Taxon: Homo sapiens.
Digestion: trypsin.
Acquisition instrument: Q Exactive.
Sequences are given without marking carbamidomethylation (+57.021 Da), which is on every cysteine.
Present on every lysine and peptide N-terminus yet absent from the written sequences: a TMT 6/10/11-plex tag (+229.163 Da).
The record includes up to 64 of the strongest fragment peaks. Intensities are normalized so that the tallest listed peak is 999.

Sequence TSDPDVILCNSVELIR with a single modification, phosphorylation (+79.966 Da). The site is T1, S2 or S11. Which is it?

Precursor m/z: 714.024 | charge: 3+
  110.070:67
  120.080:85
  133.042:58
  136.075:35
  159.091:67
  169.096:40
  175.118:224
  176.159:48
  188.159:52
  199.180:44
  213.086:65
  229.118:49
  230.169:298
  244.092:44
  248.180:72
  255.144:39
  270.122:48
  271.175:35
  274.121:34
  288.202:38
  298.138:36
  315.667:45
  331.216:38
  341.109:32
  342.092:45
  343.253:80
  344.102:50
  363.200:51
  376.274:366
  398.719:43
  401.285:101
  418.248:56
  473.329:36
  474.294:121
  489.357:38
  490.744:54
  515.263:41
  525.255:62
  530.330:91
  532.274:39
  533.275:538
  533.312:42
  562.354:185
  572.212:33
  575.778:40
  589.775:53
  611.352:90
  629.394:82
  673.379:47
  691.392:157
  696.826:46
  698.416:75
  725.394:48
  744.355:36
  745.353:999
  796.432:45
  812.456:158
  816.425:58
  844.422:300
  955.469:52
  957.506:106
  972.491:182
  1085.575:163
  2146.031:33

It is S11, and not S2, that fits b3 at 533.275, b5 at 745.353 and b6 at 844.422. With the modification on S11 there is a fit to b3 at 533.275, b5 at 745.353 and b6 at 844.422; with it on T1 there is not. S11 bears the modification, and the peptide is TSDPDVILCNS(+79.97)VELIR.

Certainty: near certain
Matched peaks: 745.353 b5, 533.275 b3, 844.422 b6, 230.169 cleaved tag, 175.118 y1, 972.491 y8-H3PO4, 1085.575 y9-H3PO4, 812.456 y7-H3PO4, 957.506 b7, 401.285 y3, 530.330 y4, 629.394 y5, 698.416 y6-H3PO4, 213.086 DP internal, 816.425 a6, 133.042 C(cam) immonium, 418.248 b2, 229.118 VE internal, 515.263 b3-H2O, 288.202 y2, 331.216 b1, 271.175 y2-NH3, 274.121 LC internal